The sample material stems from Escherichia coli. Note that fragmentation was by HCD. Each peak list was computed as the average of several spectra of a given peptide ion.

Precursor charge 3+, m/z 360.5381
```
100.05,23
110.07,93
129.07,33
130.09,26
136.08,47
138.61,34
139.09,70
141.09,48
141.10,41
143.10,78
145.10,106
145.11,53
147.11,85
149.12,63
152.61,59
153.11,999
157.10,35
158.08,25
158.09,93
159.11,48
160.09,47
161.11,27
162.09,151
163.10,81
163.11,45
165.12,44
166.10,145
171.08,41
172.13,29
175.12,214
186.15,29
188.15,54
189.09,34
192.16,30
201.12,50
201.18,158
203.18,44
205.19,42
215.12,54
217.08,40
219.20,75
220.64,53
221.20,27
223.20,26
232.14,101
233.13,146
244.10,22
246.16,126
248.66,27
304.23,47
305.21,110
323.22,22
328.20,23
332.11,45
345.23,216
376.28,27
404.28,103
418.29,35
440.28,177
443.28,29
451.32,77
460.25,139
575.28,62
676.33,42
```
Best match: (itraq8)-VTDDIGR
Conf.: almost certain
Modifications: an iTRAQ 8-plex tag on the N-terminus
Molecular formula: C38[13C]7H78N13[15N]O16
Monoisotopic mass: 1078.5925 Da
Protein match: Leucine--tRNA ligase (leuS, P07813)
Organism: Escherichia coli
Residues whose order the peaks leave open: none
Annotated peaks:
345.23 → y3
175.12 → y1
460.25 → y4
305.21 → cleaved tag
404.28 → b1
232.14 → y2
158.09 → y1-NH3
575.28 → y5
215.12 → y2-NH3
332.11 → internal-TDD
676.33 → y6
376.28 → a1
328.20 → y3-NH3